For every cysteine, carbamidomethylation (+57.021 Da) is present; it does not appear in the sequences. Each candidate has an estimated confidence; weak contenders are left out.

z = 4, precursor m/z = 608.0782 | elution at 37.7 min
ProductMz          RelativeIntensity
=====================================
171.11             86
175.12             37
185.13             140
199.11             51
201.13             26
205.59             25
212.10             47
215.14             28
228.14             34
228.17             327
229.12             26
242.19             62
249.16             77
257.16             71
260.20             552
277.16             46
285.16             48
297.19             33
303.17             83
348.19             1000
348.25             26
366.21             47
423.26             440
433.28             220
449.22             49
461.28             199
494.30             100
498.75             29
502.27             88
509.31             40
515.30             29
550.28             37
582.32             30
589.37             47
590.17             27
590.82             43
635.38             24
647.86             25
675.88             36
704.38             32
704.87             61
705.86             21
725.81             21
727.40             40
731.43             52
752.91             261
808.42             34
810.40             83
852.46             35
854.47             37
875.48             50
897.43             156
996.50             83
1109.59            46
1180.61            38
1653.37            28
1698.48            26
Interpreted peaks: y1 +R 175.12, y4 +HTH 550.28, y6 +PY 810.40, y7 +S 897.43, y7^2 449.22, y8 +V 996.50, y8^2 498.75, y9 +L 1109.59, y10 +A 1180.61, y10^2 590.82, y12^2 +GL 675.88, y13^2 +G 704.38, y14^2 +P 752.91, y14^3 502.27, b4 285.16, b8 727.40, b5-18 366.21, a4 257.16, internal PGG 212.10, internal PGGLAL 509.31
Peptide candidates: {"GGGLVELTPTPGGLALVSPYHTHR": "99%"}
Modified residues: none; Monoisotopic mass: 2428.2863 Da; Precursor error: -1.1 ppm; Backbone bonds with an ion: 12 of 23; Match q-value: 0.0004; Protein: DUF2452 domain-containing protein (C2H1orf50, A0A9L0SD47); Position in protein: 26-49; Organism: Equus caballus; Neutral mass: 2428.284 Da; Order taken from the database: G1-L4, V5-T8, P9-T10, G13-L14, P19-Y20, H21-H23

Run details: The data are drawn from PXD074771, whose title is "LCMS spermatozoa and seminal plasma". Sample species: Equus caballus. Conditions of this sample: material: spermatozoa (semen pellet). Digested with trypsin. Instrument and fragmentation method: Q Exactive HF, HCD.